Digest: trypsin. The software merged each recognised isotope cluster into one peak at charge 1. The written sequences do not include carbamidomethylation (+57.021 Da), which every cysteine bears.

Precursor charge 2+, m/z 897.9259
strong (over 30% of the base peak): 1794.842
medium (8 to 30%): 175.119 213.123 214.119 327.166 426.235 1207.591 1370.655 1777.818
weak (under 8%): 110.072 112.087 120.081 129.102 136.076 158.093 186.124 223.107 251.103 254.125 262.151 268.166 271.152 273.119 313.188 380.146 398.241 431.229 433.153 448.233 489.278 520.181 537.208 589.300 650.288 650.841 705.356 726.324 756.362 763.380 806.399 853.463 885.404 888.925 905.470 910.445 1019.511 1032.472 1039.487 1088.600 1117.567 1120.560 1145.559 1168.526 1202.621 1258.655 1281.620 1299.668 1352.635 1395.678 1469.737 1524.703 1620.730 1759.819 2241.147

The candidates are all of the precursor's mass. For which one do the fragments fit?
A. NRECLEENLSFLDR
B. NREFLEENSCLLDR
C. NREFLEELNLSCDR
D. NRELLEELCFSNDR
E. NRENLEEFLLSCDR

NRENLEEFLLSCDR, labeled E. Matches (b and y ions) = 5 for A, 7 for B, 9 for C, 5 for D and 16 for E.

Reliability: 99%
Ion assignments: 112.087 (imm. R-NH3); 120.081 (imm. F); 158.093 (y1-NH3); 175.119 (y1); 254.125 (b2-NH3); 271.152 (b2); 273.119 (y2-NH3); 433.153 (y3-NH3); 520.181 (y4-NH3); 537.208 (y4); 650.288 (y5); 756.362 (b6); 763.380 (y6); 885.404 (b7); 888.925 (parent-H2O 2+); 910.445 (y7); 1032.472 (b8); 1039.487 (y8); 1117.567 (a9); 1145.559 (b9); 1168.526 (y9); 1258.655 (b10); 1281.620 (y10); 1524.703 (y12); 1620.730 (b13); 1794.842 (parent)